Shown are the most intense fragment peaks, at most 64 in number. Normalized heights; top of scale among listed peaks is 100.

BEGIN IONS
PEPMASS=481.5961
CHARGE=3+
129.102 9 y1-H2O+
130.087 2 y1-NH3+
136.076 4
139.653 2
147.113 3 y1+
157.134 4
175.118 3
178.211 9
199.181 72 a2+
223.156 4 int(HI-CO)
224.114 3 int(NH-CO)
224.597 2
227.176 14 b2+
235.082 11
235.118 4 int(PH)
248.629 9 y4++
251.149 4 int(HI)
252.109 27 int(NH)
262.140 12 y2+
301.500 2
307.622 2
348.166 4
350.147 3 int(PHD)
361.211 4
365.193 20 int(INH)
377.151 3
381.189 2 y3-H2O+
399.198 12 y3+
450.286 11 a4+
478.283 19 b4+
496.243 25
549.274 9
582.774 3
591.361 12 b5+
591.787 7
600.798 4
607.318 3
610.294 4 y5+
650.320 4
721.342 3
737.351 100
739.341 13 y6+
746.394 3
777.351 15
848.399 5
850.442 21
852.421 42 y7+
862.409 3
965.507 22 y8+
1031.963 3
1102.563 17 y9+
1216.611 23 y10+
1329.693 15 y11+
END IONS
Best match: LINHILENPHDK 99%
Mods: none; Molecular formula: C64H103N19O19; Theoretical neutral mass: 1441.7678 Da; Intensity explained: 59%; Bonds covered: 11 of 11; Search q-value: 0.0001; Protein match: Peptide-N(4)-(N-acetyl-beta-glucosaminyl)asparagine amidase (LOC113502704, A0A7E5WHF5); Protein positions: 30-41; Observed mass: 1441.766 Da; Residues the ladder does not order: none

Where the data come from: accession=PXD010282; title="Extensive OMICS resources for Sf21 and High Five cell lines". The study's record names Spodoptera frugiperda and Trichoplusia ni. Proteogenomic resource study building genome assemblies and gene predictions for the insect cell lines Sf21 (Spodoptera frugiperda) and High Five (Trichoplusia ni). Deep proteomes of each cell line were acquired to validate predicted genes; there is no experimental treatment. Sample conditions: strain: High Five; material: cells; extract: tryptic peptides, high pH reversed-phase prefractionated; method: MaxQuant Andromeda peak list, HCD FTMS. Proteolysis: trypsin. These are deconvoluted peaks, so an ion of higher charge, the precursor included, can appear at its 1+ m/z.